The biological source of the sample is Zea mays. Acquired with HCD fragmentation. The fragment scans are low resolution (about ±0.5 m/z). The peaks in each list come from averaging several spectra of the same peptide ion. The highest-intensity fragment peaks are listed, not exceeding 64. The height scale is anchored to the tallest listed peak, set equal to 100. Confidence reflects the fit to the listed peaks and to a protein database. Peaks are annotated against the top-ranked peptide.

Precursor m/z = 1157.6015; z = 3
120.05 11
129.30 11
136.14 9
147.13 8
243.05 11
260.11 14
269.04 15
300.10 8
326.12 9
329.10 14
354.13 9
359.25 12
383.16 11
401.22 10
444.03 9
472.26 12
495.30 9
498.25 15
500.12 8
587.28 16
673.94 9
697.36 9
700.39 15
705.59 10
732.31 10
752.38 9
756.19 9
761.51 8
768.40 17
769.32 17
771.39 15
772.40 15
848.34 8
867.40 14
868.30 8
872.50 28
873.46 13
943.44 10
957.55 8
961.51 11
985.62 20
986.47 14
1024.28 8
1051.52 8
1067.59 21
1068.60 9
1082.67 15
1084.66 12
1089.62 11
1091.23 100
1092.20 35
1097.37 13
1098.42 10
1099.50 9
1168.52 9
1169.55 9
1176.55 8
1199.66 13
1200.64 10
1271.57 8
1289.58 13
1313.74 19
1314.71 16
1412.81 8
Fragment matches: 147.13 [y1 +K], 260.11 [y2 +I], 359.25 [y3 +V], 472.26 [y4 +L], 587.28 [y5 +D], 700.39 [y6 +L], 771.39 [y7 +A], 872.50 [y8 +T], 985.62 [y9 +L], 1084.66 [y10 +V], 1199.66 [y11 +D], 1313.74 [y12 +N], 1412.81 [y13 +V], 957.55 [y18++], 1091.23 [y21++ +PGN], 848.34 [b9], 961.51 [b10 +L], 1176.55 [b12 +QS], 1289.58 [b13 +L], 1067.59 [y10-NH3], 1082.67 [y21-H2O++], 943.44 [b10-H2O], 1271.57 [b13-H2O], 120.05 [Imm-F], 873.46 [y8 isotope], 986.47 [y9 isotope], 1068.60 [y10-NH3 isotope], 1200.64 [y11 isotope], 1314.71 [y12 isotope]
Candidates, best first:
* GSLGFGEEALQSLPGNIGSQ[Deamidated]DVNDVLTALDLVIK [60%]
* GSLGFGEEALQSLPGN[Deamidated]IGSQDVNDVLTALDLVIK [25%]
* GSLGFGEEALQSLPGNIGSQDVN[Deamidated]DVLTALDLVIK [15%]